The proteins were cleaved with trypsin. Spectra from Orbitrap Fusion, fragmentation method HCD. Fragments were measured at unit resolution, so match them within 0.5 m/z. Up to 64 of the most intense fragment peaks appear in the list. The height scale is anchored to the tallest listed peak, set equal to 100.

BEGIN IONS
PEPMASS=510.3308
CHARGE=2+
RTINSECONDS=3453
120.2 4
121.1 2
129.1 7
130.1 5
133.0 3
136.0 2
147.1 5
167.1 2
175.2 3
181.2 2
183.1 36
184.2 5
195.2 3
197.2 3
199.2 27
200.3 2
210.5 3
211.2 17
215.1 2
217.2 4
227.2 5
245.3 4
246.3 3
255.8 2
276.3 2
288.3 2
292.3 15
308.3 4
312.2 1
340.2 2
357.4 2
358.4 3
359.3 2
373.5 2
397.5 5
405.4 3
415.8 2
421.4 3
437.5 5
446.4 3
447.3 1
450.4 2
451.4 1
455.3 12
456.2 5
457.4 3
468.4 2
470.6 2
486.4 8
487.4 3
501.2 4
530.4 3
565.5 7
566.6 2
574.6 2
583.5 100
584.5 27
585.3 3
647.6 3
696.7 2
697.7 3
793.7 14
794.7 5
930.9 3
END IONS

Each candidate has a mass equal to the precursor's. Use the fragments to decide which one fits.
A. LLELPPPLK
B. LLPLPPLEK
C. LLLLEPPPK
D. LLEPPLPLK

Answer: B, LLPLPPLEK.

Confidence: 0.99
Marked peaks: 147.1 = y1, 199.2 = a2, 227.2 = b2, 276.3 = y2, 292.3 = y5^2, 437.5 = b4, 486.4 = y4, 487.4 = y4 13C, 565.5 = y5-H2O, 583.5 = y5, 584.5 = y5 13C, 696.7 = y6, 793.7 = y7, 794.7 = y7 13C